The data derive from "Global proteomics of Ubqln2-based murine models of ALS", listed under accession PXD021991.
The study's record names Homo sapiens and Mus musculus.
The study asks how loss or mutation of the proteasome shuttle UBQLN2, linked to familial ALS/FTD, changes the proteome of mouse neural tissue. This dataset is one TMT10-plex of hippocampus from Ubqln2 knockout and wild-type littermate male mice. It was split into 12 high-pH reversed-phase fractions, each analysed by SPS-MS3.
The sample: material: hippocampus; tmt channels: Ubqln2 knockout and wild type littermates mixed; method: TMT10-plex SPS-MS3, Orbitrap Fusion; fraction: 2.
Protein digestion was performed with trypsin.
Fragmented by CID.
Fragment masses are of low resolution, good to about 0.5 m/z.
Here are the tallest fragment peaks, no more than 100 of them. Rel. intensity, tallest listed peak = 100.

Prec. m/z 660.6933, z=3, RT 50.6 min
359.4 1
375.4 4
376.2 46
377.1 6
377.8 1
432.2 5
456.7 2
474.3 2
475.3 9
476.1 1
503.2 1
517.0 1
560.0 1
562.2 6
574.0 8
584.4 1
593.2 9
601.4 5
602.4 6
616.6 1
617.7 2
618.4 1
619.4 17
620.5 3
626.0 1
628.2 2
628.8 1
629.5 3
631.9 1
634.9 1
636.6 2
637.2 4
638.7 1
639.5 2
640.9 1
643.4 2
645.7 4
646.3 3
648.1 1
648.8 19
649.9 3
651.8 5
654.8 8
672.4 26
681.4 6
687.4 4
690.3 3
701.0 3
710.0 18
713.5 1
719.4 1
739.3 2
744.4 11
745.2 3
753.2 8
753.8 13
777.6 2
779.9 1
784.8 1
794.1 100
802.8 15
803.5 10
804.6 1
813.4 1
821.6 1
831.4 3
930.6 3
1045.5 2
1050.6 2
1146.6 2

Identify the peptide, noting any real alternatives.
[TMT6plex]-ASDLAGSVDTGSAGSVK[TMT6plex]
Match confidence: 99%

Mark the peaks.
y1 = 376.2 | y1 iso1 = 377.1 | b8-18(2+) = 456.7 | y2 = 475.3 | y3 = 562.2 | b10(2+) = 574.0 | b11-18(2+) = 593.2 | y4-18 = 601.4 | y4 = 619.4 | y4 iso1 = 620.5 | b13-18(2+) or y5-18 = 672.4 | b13(2+) = 681.4 | b5 = 687.4 | y5 = 690.3 | b14(2+) = 710.0 | y14(2+) = 739.3 | b6 = 744.4 | b15(2+) = 753.8 | y6 = 777.6 | b16-18(2+) = 794.1 | b16(2+) = 802.8 | b7 = 831.4 | b8 = 930.6

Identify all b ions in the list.
b5, b6, b7, b8, b10, b13, b14, b15 and b16.

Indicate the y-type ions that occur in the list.
y1, y2, y3, y4, y5, y6 and y14.

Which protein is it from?
Caskin-1 (CASKIN1, Q8WXD9, Homo sapiens), residues 986 to 1002; the same sequence is also encoded elsewhere (other genes: 1).

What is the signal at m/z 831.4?
Assignment for m/z 831.4: b7, i.e. the first 7 residues (ASDLAGS), charge 1+.